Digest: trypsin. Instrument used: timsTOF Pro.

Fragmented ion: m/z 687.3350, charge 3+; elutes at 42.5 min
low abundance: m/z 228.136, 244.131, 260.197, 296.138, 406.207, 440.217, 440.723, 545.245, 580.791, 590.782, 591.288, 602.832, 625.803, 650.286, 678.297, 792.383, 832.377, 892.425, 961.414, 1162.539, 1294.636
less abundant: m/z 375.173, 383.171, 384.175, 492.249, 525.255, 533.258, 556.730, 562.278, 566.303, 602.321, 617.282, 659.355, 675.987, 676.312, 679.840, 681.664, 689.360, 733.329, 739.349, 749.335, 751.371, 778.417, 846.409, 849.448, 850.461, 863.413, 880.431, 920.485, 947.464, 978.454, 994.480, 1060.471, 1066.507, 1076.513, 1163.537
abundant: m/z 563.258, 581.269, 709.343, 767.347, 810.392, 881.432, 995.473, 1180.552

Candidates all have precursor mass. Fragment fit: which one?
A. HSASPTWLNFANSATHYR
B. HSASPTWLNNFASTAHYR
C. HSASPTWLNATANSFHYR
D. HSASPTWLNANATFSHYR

The answer is D, HSASPTWLNANATFSHYR. Matched b and y ion counts: 11 for A, 11 for B, 15 for C and 19 for D.

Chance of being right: 99%
Ions assigned: 228.136 [internal LN], 296.138 [b3], 375.173 [b7-H2O++], 383.171 [b4], 384.175 [b7++], 440.723 [b8++], 533.258 [b10++], 545.245 [y4-NH3], 562.278 [y4], 563.258 [b6-H2O], 581.269 [b6], 590.782 [y10++], 591.288 [y10++ M+1], 617.282 [b12-NH3++], 625.803 [b12++], 676.312 [b13++], 681.664 [parent-NH3+++], 709.343 [y5], 739.349 [a7], 749.335 [b7-H2O], 767.347 [b7], 792.383 [y6-H2O], 810.392 [y6], 863.413 [y7-H2O], 880.431 [b8], 881.432 [y7], 978.454 [y8-NH3], 994.480 [b9], 995.473 [y8], 1066.507 [y9], 1162.539 [b11-NH3], 1163.537 [y10-NH3], 1180.552 [y10]